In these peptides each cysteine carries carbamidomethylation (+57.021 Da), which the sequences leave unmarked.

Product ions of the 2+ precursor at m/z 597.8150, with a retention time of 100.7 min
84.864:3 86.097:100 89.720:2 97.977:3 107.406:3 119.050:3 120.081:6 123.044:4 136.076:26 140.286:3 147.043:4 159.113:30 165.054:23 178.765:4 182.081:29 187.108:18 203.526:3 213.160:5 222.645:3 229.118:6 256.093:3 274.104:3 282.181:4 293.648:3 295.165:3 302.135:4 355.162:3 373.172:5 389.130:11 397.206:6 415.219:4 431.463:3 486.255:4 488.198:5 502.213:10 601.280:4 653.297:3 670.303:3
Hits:
- SVIDASDVILY | confident, 99%
PTMs: none; Share of listed intensity explained: 74%; Cleavage: one end was not made by the enzyme; Residues the ladder does not order: S1-V2, I3-D4, S6-I9
Fragment ions:
86.097	imm L/I
136.076	imm Y
159.113	a2+
182.081	y1+
187.108	b2+
213.160	int VI
229.118	int ID
256.093	int DAS-H2O
274.104	int DAS
282.181	b3-H2O+
295.165	y2+
302.135	int SDV
373.172	int ASDV
389.130	int DASD
397.206	b4-H2O+
415.219	b4+
486.255	b5+
670.303	b7-H2O+

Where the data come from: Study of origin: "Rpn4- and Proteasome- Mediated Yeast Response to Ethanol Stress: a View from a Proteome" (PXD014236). Biological source: Saccharomyces cerevisiae. Sample details: medium: YPD. The digestion used trypsin. Acquisition instrument: Q Exactive HF.